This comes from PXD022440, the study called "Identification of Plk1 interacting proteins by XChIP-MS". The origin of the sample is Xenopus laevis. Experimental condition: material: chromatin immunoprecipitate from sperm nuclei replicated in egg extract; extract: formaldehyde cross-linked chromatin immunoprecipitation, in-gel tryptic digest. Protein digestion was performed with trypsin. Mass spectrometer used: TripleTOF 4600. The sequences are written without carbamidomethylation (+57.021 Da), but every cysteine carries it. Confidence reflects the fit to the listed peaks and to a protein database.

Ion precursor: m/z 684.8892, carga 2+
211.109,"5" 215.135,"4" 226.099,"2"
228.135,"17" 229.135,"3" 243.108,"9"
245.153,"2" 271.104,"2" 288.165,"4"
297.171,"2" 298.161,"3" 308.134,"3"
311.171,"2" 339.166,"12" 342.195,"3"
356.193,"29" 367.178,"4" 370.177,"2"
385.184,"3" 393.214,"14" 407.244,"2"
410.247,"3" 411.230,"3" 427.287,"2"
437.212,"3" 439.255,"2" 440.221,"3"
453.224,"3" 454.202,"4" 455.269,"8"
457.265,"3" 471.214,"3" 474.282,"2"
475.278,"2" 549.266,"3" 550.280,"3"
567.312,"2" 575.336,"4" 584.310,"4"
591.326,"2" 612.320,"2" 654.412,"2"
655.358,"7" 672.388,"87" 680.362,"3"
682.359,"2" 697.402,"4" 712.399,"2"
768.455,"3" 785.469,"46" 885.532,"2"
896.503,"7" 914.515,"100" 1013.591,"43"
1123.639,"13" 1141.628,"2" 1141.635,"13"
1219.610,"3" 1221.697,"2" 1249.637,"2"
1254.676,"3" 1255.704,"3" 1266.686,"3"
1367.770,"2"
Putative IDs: {"LNQVELPTWLR": "99%"}
Chemical formula: C63H101N17O17; Monoisotopic mass: 1367.7561 Da; Precursor mass error: +5.6 ppm; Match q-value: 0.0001; Precursor neutral mass: 1367.764 Da; Stretches of unproven order: W9-R11
Annotation: y7 (914.515) | y5 (672.388) | y6 (785.469) | y8 (1013.591) | b3 (356.193) | b2 (228.135) | y9 (1141.635) | y9-H2O (1123.639) | b3-NH3 (339.166) | int. NQ (243.108) | b4 (455.269) | y5-NH3 (655.358) | y7-H2O (896.503) | b2-NH3 (211.109) | b5 (584.310) | y4 (575.336) | b6 (697.402) | y6-NH3 (768.455) | y10 (1255.704) | y3-NH3 (457.265) | b6-NH3 (680.362) | int. VELP (439.255) | y3 (474.282)